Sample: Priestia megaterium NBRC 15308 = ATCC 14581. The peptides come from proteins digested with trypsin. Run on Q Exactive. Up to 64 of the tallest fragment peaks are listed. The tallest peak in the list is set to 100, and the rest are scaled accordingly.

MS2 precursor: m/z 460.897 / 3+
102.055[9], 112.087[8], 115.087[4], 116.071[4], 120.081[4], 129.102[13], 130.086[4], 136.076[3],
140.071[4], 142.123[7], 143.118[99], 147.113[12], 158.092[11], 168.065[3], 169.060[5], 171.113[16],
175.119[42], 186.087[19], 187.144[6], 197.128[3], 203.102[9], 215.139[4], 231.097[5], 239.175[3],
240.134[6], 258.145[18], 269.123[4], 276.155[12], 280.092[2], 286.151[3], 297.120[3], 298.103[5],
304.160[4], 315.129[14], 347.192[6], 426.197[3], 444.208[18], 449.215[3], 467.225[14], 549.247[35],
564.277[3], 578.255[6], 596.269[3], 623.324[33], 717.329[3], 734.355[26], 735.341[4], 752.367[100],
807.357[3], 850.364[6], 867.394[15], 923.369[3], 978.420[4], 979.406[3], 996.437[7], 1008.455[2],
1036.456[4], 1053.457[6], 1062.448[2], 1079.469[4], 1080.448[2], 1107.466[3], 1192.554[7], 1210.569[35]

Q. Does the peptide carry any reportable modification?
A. No.

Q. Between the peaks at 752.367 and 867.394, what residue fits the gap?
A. The peaks are 115.027 apart, matching aspartate (D) with residue mass 115.027.

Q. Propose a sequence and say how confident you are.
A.
- GLITEDERYER 0.99

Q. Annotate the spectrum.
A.
ion	m/z
y_1	175.12
y_2	304.16
y_3	467.23
y_4	623.32
y_5	752.37
y_6	867.39
y_7	996.44
y_8(2+)	549.25
y_9	1210.57
b_2	171.11
y_1-17	158.09
y_2-18	286.15
y_3-18	449.22
y_5-18	734.36
y_5-17	735.34
y_6-17	850.36
y_7-18	978.42
y_7-17	979.41
y_8-18	1079.47
y_8-17	1080.45
y_9-18	1192.55
a_2	143.12
int. IT-28	187.14
int. IT-18	197.13
int. TE-28	203.10
int. IT	215.14
int. TE	231.10
int. ERYE	578.26
Imm-E	102.06
Imm-R-17	112.09
Imm-Y	136.08

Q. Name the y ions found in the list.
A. y1, y2, y3, y4, y5, y6, y7, y8 and y9.

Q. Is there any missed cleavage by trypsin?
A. 1, located after R8.